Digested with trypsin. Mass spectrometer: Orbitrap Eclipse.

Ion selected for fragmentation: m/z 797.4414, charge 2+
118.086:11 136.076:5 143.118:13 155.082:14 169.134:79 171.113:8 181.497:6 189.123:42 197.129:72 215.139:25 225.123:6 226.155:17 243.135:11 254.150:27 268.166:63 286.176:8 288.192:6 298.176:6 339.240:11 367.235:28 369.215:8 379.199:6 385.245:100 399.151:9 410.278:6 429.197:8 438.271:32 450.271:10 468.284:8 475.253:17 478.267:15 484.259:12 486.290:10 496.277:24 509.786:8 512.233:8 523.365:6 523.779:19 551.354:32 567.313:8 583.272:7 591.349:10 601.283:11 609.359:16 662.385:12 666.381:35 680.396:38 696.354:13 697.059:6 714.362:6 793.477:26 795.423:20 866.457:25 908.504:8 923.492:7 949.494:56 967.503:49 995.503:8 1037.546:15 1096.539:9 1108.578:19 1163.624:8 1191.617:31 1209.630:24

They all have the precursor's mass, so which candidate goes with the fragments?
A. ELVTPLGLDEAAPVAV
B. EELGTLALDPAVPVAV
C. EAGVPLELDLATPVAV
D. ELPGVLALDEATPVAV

D, peptide ELPGVLALDEATPVAV.

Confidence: 99%
Labelled peaks:
385.245,y4
169.134,internal PV-CO
197.129,internal PV
268.166,internal LPG
967.503,y10-H2O
189.123,y2
680.396,b7
551.354,internal PGVLAL
438.271,internal PGVLA
1191.617,b12-H2O
367.235,y4-H2O
254.150,internal PGV
793.477,b8
215.139,a2
1209.630,b12
496.277,b5
1108.578,b11
609.359,b6
478.267,b5-H2O
1037.546,b10
155.082,internal PG
662.385,b7-H2O
118.086,y1
243.135,b2
486.290,y5
591.349,b6-H2O
369.215,internal ATPV
171.113,y2-H2O
908.504,b9
468.284,y5-H2O
429.197,internal ALDE
298.176,internal TPV
379.199,b4-H2O
225.123,b2-H2O
288.192,y3